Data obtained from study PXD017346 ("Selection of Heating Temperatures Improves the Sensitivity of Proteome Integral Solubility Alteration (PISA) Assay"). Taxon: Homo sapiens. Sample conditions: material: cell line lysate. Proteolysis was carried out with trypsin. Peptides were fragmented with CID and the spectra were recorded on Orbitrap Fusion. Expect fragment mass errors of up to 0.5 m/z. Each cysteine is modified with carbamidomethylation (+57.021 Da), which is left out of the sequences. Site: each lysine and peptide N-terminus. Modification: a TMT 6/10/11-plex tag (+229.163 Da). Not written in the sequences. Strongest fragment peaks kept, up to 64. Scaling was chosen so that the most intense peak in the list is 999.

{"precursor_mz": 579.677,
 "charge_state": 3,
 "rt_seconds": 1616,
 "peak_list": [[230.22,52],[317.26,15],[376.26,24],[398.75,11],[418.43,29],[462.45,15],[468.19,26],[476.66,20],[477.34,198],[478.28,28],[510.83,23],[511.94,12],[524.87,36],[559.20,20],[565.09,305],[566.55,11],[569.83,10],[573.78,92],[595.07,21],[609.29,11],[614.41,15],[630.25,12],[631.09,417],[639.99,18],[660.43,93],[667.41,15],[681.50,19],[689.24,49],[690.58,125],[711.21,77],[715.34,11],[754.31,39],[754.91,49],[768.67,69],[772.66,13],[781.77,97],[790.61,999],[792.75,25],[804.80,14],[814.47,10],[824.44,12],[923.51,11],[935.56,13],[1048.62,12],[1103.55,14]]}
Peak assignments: no assignments
Sequences that fit: no confident match
Precursor neutral mass: 1736.009 Da